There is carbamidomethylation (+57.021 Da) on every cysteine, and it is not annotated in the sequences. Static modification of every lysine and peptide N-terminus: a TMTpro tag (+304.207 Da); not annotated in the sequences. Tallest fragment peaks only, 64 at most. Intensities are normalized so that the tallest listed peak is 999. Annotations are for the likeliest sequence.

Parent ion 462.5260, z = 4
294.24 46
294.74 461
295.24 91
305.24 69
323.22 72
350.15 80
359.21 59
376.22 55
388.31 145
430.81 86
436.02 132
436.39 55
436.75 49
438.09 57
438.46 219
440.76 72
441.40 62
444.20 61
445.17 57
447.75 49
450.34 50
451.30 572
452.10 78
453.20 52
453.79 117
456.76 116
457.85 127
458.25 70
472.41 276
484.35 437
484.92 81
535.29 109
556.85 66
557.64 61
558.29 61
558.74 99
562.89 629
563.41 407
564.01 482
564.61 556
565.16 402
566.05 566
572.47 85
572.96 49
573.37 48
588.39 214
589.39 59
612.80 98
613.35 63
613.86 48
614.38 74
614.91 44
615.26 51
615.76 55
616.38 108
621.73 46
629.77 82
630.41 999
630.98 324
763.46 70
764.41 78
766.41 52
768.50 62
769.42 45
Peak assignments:
451.30  y1
588.39  y2
440.76  y4²⁺
438.46  y5³⁺
535.29  b2
484.35  b3²⁺
566.05  b4²⁺
630.41  b5²⁺
589.39  y2+i
Possible identities:
  TEKYEHK, 0.95
Modified residues: only the fixed ones; Formula: C65[13C]21H138N14[15N]6O23; Precursor error: -1.2 ppm; Matched intensity: 32%; Bonds covered: 5 of 6; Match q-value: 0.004; Protein match: Nucleolar protein 58 (NOP58, Q9Y2X3); Location: 416-422; Taxon: Homo sapiens; Observed mass: 1846.075 Da; Order not shown by the fragments: T1-E2

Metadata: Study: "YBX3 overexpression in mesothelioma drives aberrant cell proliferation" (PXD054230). The sample is from Homo sapiens. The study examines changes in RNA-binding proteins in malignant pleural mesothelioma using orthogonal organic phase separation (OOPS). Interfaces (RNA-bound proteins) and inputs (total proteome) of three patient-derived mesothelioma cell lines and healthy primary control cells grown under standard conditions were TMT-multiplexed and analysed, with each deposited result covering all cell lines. Experimental condition: material: cultured cells; mixed conditions: mesothelioma patient-derived cell lines 7T, 8T, 13T and healthy primary control cells. The proteins had been digested by trypsin. Instrument used: Orbitrap Fusion Lumos. Fragmentation used: CID. Fragment tolerance: 0.5 m/z.